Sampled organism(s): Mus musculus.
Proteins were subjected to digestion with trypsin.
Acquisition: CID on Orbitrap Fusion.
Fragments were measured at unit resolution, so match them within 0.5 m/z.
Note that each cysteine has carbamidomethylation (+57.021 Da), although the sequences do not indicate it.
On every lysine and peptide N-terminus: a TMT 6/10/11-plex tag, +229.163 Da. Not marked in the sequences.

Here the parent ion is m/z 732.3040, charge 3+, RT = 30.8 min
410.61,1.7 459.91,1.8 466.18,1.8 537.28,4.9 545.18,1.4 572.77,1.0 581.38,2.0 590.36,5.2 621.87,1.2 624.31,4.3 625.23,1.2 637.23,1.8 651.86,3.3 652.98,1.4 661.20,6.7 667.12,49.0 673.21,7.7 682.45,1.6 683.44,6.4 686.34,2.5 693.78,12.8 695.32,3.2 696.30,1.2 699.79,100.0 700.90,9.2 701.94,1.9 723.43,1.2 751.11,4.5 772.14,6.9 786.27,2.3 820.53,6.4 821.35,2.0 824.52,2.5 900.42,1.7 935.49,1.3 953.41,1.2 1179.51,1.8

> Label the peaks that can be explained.
y4 537.28; y5 +S 624.31; y6 +A 695.32; y7 +E 824.52; y8 +E 953.41; y10 +PE 1179.51; b9 2+ 686.34; b11 2+ +EA 786.27; y10-H2O 2+ 581.38; prec-H3PO4 3+ 699.79; y5 13C 625.23; y6 13C 696.30

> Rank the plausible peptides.
VSEHS(+79.97)S(+79.97)PEEEASPHQR
How sure: probable, 95%

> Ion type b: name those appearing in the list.
b9 and b11.

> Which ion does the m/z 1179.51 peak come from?
m/z 1179.51 = y10; the last 10 residues (PEEEASPHQR), charge 1+.